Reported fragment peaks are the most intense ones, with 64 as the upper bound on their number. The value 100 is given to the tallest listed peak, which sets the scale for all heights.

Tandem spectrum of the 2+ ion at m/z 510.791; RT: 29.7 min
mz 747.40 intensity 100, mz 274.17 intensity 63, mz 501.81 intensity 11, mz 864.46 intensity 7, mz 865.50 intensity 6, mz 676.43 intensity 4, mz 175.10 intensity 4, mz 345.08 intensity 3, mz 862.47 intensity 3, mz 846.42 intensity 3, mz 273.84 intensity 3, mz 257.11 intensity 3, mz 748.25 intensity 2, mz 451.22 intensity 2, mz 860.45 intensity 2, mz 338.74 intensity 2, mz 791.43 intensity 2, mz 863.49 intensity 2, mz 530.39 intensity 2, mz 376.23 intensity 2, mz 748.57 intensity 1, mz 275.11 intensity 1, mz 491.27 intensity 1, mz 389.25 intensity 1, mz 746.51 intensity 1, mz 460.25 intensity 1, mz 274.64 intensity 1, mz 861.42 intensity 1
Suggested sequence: (+304.21)-AQGADVR
P(correct): 98%
Modifications: a TMTpro tag on the N-terminus
Chemical formula: C36[13C]7H74N12[15N]2O14
Theoretical neutral mass: 1019.5684 Da
Matched intensity: 80%
Protein: ThiJ/PfpI family protein (KY5_7926c, A0A291QN69)
Position in protein: 172-178
Organism: Streptomyces formicae
Fragment ions:
- y1, 175.10
- y2-NH3, 257.11
- y2, 274.17
- b1, 376.23
- parent-H2O++, 501.81
- b5, 747.40
- b5 isotope, 748.25
- b6, 846.42

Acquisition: The specimen is from Streptomyces formicae. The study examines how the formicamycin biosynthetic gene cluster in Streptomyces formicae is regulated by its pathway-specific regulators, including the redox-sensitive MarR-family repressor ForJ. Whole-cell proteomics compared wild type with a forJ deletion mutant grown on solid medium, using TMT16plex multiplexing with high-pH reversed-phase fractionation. The sample: material: whole-cell biomass; medium: SFM agar; time: 5 days growth. Protein cleavage by trypsin. Note that the data were acquired on Orbitrap Eclipse with CID fragmentation. MS2 resolution: low (0.5 m/z tolerance).